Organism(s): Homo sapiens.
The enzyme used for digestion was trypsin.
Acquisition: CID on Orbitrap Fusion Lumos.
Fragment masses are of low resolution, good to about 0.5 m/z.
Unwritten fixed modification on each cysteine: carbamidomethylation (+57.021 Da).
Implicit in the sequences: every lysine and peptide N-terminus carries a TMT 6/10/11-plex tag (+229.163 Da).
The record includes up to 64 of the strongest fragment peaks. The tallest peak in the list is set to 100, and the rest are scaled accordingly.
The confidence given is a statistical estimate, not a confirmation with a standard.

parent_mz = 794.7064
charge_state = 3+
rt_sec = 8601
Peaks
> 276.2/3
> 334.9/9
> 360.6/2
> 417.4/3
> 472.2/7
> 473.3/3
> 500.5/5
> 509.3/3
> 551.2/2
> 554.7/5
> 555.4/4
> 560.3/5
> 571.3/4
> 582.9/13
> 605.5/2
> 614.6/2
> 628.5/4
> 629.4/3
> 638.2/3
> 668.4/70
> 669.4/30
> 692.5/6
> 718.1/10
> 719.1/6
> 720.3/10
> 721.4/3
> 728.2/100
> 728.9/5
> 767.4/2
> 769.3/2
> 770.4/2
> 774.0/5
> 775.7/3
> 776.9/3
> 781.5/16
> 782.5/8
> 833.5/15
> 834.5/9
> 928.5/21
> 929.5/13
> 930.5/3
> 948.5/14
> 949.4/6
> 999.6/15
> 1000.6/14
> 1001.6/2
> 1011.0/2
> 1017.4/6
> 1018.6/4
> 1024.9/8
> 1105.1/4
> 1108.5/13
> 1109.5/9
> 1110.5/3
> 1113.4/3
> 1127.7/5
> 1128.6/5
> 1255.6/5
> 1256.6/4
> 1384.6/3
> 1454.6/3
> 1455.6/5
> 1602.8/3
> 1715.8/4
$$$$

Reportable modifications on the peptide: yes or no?
No reportable modification.

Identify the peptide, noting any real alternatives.
DSQCIDCFQAFLPVHCR (very strong, 99%)

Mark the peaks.
b10++ 728.2; y5 668.4; y5 iso1 669.4; y7 928.5; y6 781.5; y8 999.6; b5 833.5; b6 948.5; y7 iso1 929.5; b7 1108.5; y11++ 718.1; b4 720.3; y5++ 334.9; b5 iso1 834.5; b7 iso1 1109.5; b15++ 1024.9; y6 iso1 782.5; y3 472.2; b6 iso1 949.4; b8 1255.6; y9 1127.7; b3 560.3; y8++ 500.5; b8 iso1 1256.6; b8++ 628.5; y4 571.3; b4 iso1 721.4; y3 iso1 473.3; b10 1454.6

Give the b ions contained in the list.
b3, b4, b5, b6, b7, b8, b10 and b15.